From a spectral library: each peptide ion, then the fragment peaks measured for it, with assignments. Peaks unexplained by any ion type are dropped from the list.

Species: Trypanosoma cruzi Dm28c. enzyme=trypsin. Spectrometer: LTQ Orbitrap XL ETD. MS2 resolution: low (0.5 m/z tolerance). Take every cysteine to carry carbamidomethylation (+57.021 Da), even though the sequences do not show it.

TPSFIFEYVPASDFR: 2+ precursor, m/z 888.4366
	322.32 | 12 <y_2>
	433.29 | 5 <b_4>
	528.32 | 8 <b_5-H2O>
	546.44 | 8 <b_5>
	675.40 | 11 <b_6-H2O or y_6-NH3>
	692.38 | 100 <y_6>
	693.36 | 29 <b_6>
	791.40 | 38 <y_7>
	792.41 | 14 <y_7 isotope>
	822.50 | 20 <b_7>
	823.60 | 8 <b_7 isotope>
	954.48 | 46 <y_8>
	955.53 | 20 <y_8 isotope>
	967.53 | 8 <b_8-H2O>
	985.49 | 9 <b_8>
	986.40 | 7 <b_8 isotope>
	1066.56 | 13 <b_9-H2O or y_9-NH3>
	1083.56 | 31 <y_9>
	1084.63 | 38 <b_9>
	1085.64 | 21 <b_9 isotope>
	1230.58 | 55 <y_10>
	1231.59 | 25 <y_10 isotope>
	1343.72 | 19 <y_11>
	1344.78 | 8 <y_11 isotope>
Reliability: very strong, 99%

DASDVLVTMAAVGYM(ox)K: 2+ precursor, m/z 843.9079
	294.11 | 5 <y_2>
	389.11 | 6 <b_4>
	457.20 | 48 <y_3>
	458.29 | 8 <y_3 isotope>
	488.28 | 14 <b_5>
	496.28 | 5 <y_4-H2O>
	514.21 | 100 <y_4>
	515.19 | 10 <y_4 isotope>
	573.42 | 5 <a_6>
	583.24 | 9 <b_6-H2O>
	601.21 | 22 <b_6>
	602.33 | 8 <b_6 isotope>
	613.32 | 39 <y_5>
	614.22 | 5 <y_5 isotope>
	682.33 | 13 <b_7-H2O>
	684.30 | 51 <y_6>
	685.30 | 11 <y_6 isotope>
	700.38 | 32 <b_7>
	701.26 | 6 <b_7 isotope>
	755.42 | 54 <y_7>
	756.36 | 14 <y_7 isotope>
	783.36 | 14 <b_8-H2O>
	784.45 | 5 <b_8-H2O isotope>
	801.41 | 23 <b_8>
	886.41 | 35 <y_8>
	887.49 | 9 <y_8 isotope>
	914.50 | 25 <b_9-H2O>
	915.38 | 5 <b_9-H2O isotope>
	932.49 | 10 <b_9>
	969.50 | 6 <y_9-H2O>
	985.40 | 15 <b_10-H2O>
	987.45 | 93 <y_9>
	988.43 | 30 <y_9 isotope>
	1003.47 | 33 <b_10>
	1004.39 | 8 <b_10 isotope>
	1046.54 | 5 <a_11>
	1074.55 | 42 <b_11>
	1075.49 | 15 <b_11 isotope>
	1086.48 | 38 <y_10>
	1087.59 | 14 <y_10 isotope>
	1155.64 | 12 <b_12-H2O>
	1173.47 | 54 <b_12>
	1174.52 | 28 <b_12 isotope>
	1199.57 | 23 <y_11>
	1200.67 | 12 <y_11 isotope>
	1212.58 | 12 <b_13-H2O>
	1230.52 | 41 <b_13>
	1231.53 | 29 <b_13 isotope>
	1298.74 | 5 <y_12>
	1540.82 | 8 <b_15>
Reliability: very strong, 99%

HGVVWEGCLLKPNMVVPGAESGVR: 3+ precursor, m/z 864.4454
	276.12 | 6 <b_3-H2O>
	393.28 | 7 <b_4>
	418.33 | 6 <y_4>
	579.33 | 8 <b_5>
	656.89 | 8 <y_13++>
	675.36 | 13 <y_7>
	708.40 | 19 <b_6>
	709.34 | 7 <b_6 isotope>
	721.06 | 19 <y_14++>
	765.33 | 6 <b_7>
	772.40 | 100 <y_8>
	773.46 | 50 <y_8 isotope>
	811.68 | 9 <b_14++>
	871.47 | 18 <y_9>
	872.43 | 10 <y_9 isotope>
	910.70 | 11 <b_16++>
	925.45 | 10 <b_8>
	942.70 | 13 <y_18++>
	970.64 | 13 <y_10>
	1007.11 | 16 <y_19++>
	1038.50 | 21 <b_9>
	1039.46 | 8 <b_9 isotope>
	1087.77 | 6 <b_20++>
	1100.24 | 42 <y_20++>
	1149.77 | 37 <y_21++>
	1151.53 | 45 <b_10>
	1152.59 | 23 <b_10 isotope>
	1199.24 | 20 <y_22++>
	1227.80 | 19 <y_23++>
	1279.66 | 15 <b_11>
	1280.70 | 12 <b_11 isotope>
	1312.64 | 68 <y_13>
	1313.61 | 34 <y_13 isotope>
Reliability: very strong, 99%